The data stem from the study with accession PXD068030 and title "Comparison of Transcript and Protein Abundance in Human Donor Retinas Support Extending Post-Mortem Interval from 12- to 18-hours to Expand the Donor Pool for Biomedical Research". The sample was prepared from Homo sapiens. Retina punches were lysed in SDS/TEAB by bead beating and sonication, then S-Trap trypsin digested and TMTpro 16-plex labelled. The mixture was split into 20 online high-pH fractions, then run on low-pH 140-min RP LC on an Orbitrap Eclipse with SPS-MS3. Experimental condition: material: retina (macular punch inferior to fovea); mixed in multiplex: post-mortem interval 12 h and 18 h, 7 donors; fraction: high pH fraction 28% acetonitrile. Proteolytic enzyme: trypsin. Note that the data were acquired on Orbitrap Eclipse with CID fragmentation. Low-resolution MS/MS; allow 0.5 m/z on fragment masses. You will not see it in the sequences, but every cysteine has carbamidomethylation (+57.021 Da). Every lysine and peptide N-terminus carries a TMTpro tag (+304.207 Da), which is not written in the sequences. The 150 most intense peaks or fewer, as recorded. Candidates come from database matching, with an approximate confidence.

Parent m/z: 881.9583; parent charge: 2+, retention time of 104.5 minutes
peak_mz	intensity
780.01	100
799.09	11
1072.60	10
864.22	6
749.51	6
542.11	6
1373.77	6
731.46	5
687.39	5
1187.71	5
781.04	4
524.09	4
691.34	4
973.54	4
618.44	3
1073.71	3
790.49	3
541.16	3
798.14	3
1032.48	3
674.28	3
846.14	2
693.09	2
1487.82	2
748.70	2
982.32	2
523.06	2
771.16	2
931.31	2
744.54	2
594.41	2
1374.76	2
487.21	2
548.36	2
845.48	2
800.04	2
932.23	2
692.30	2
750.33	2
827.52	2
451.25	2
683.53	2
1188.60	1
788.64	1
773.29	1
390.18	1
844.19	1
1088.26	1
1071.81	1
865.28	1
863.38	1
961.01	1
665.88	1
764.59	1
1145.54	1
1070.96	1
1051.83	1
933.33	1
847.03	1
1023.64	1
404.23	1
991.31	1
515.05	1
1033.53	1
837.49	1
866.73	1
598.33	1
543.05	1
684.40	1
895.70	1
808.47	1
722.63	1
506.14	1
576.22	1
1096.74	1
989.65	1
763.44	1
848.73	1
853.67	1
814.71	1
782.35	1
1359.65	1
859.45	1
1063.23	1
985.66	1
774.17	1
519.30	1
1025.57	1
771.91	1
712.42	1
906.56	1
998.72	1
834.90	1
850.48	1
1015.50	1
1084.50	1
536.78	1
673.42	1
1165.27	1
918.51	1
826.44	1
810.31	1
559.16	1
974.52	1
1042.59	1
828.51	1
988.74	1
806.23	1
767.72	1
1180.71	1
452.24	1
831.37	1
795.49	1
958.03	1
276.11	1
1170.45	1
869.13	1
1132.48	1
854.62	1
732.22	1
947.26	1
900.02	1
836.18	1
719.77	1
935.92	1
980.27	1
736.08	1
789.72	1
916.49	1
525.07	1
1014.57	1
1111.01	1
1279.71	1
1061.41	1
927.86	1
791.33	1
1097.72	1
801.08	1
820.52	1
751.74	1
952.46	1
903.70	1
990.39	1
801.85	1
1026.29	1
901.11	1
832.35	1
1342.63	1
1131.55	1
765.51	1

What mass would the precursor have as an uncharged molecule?
That works out to 1761.902 Da: (m/z − 1.00728) × 2.

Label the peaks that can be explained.
ion	m/z
y(5)	691.34
y(6)	790.49
y(8)	1032.48
b(3)	618.44
b(4)	731.46
b(6)	973.54
b(7)	1072.60
b(8)	1187.71
b(9)	1373.77
b(10)	1487.82
y(5)-NH3	674.28
y(5) iso1	692.30
y(6) iso1	791.33
b(6) iso1	974.52
y(8) iso1	1033.53
b(7) iso1	1073.71
b(8) iso1	1188.60
b(9) iso1	1374.76

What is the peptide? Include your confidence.
#1 VDVLNQVDWNAW (high, 99%)

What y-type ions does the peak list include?
y5, y6 and y8.

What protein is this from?
Leukotriene A-4 hydrolase (LTA4H, P09960), residues 437 to 448.

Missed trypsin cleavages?
Count: 0.